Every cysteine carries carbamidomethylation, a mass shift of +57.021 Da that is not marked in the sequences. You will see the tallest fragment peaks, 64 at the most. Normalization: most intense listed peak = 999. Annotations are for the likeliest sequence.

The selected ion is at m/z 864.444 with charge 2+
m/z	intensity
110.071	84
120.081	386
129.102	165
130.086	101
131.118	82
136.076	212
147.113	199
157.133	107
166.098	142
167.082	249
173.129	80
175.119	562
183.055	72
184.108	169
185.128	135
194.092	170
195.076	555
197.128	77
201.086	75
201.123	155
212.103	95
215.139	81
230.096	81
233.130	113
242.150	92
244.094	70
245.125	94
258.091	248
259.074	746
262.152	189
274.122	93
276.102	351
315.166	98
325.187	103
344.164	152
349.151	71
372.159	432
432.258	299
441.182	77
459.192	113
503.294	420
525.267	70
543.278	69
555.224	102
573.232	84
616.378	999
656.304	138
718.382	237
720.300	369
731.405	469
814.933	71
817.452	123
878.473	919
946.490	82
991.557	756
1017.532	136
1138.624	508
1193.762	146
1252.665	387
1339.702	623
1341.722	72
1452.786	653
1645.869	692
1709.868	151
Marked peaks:
- 175.119: y1+
- 262.152: y2+
- 432.258: y4+
- 503.294: y5+
- 616.378: y6+
- 731.405: y7+
- 878.473: y8+
- 991.557: y9+
- 1138.624: y10+
- 1252.665: y11+
- 1339.702: y12+
- 1452.786: y13+
- 276.102: b2+
- 245.125: y2-NH3+
- 718.382: y13-NH3++
- 212.103: b2-CH4SO+
- 258.091: b2-H2O+
- 259.074: b2-NH3+
- 325.187: b3-CH4SO+
- 372.159: b3-NH3+
- 459.192: b4-NH3+
- 573.232: b5-NH3+
- 720.300: b6-NH3+
- 157.133: internal IA-CO
- 173.129: internal LS-CO
- 185.128: internal IA
- 201.123: internal LS
- 242.150: internal IAG
- 315.166: internal LSN
- 349.151: internal SNF
- 120.081: F immonium
Proposed sequence: QM[Oxidation]LSNFLFDIAGLSR, 0.99
Molecular formula: C77H122N20O23S | Calculated monoisotopic mass: 1726.8712 Da | Matched intensity: 69% | Cleavages seen: 12 of 14 | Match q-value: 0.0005 | Precursor neutral mass: 1726.873 Da | Residues whose order the peaks leave open: Q1-M2, G12-L13

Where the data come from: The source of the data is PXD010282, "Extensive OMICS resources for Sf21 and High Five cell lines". The study covers Spodoptera frugiperda and Trichoplusia ni. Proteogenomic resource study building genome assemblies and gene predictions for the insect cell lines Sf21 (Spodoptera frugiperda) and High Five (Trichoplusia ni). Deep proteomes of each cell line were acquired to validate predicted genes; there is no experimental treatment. Sample details: strain: Sf21; material: cells; extract: tryptic peptides, high pH reversed-phase prefractionated; method: MaxQuant Andromeda peak list, HCD FTMS. Enzyme used for proteolysis: trypsin. Charge deconvolution was applied to those fragments whose charge was readable.